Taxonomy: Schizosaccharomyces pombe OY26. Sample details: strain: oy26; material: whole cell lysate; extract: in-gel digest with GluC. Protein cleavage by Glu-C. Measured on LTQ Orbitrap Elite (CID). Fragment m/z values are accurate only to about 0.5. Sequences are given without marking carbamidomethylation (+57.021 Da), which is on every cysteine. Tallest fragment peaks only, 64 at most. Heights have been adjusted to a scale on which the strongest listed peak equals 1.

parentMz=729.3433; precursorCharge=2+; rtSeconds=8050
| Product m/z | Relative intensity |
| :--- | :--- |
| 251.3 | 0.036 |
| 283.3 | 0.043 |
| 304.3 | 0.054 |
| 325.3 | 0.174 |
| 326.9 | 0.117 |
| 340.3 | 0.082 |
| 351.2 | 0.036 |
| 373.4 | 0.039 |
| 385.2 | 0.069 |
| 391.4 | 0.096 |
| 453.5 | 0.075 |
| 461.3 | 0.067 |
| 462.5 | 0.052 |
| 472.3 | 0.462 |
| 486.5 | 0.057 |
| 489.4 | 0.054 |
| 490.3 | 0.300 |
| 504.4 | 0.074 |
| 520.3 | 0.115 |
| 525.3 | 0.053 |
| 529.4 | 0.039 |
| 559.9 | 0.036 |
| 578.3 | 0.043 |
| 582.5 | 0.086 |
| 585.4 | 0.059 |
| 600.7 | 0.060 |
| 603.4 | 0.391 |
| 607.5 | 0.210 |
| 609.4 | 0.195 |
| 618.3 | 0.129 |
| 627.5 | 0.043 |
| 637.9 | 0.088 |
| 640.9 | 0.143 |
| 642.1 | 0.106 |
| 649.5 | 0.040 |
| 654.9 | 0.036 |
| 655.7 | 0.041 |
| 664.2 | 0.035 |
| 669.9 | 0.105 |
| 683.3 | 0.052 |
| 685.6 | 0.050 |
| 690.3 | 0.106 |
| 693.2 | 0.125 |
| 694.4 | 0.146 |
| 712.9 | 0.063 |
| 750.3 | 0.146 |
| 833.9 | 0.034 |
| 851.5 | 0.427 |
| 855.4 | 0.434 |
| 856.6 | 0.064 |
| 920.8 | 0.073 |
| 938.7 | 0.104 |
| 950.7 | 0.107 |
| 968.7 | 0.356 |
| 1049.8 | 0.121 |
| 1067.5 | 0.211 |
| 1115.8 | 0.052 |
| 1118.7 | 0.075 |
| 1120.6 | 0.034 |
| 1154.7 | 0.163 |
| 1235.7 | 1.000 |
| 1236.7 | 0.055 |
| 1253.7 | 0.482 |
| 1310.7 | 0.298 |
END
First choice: [Acetyl]-AQTFLFTSESVGE [confident]
Modifications: acetylation on the N-terminus
Molecular formula: C65H96N14O24
Mass error: -0.1 ppm
Bonds covered: 9 of 12
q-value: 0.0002
Organism: Schizosaccharomyces pombe
Measured neutral mass: 1456.672 Da
Assigned peaks: 304.3 y(3) | 325.3 b(3)-H2O | 391.4 y(4) | 472.3 b(4)-H2O | 490.3 b(4) | 520.3 y(5) | 585.4 b(5)-H2O | 603.4 b(5) | 607.5 y(6) | 690.3 y(7)-H2O | 750.3 b(6) | 851.5 b(7) | 855.4 y(8) | 856.6 y(8) M+1 | 968.7 y(9) | 1067.5 b(9) | 1154.7 b(10) | 1235.7 b(11)-H2O | 1253.7 b(11) | 1310.7 b(12)